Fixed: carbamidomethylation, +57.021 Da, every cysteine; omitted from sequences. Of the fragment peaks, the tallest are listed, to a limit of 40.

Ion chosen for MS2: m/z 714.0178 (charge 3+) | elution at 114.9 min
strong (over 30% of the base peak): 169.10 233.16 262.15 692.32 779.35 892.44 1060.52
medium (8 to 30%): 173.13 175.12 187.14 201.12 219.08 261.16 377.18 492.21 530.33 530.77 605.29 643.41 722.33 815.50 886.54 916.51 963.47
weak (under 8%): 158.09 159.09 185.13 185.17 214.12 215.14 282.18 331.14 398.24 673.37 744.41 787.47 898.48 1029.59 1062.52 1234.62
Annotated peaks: 175.12 (y1 +R), 262.15 (y2 +S), 377.18 (y3 +D), 492.21 (y4 +D), 605.29 (y5 +L), 692.32 (y6 +S), 779.35 (y7 +S), 892.44 (y8 +L), 963.47 (y9 +A), 1060.52 (y10 +P), 530.77 (y10^2+), 261.16 (b2 +LF), 722.33 (b6), 158.09 (y1-NH3), 233.16 (a2), 169.10 (internal PA), 173.13 (internal LS-CO), 185.13 (internal IA), 201.12 (internal LS), 282.18 (internal PAL), 331.14 (internal SGW), 159.09 (Imm-W)
Match: LFSGWMIASSPALSSLDDSR
Conf.: high
Modifications: none
Chemical formula: C94H146N24O31S
Calculated mass: 2139.0307 Da
Mass error: +0.4 ppm
Backbone bonds with an ion: 12 of 19
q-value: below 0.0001
Species: Paracoccus denitrificans
Order taken from the database: L1-F2, S3-M6, I7-S10

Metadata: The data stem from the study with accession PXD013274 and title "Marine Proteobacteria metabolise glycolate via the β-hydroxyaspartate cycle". Sample origin: Paracoccus denitrificans PD1222. Experimental condition: strain: PD1222; material: cells; time: mid-exponential phase; extract: SDS lysate, tryptic peptides (SP3). For digestion, trypsin was used. The mass spectrometer used for acquisition was Q Exactive.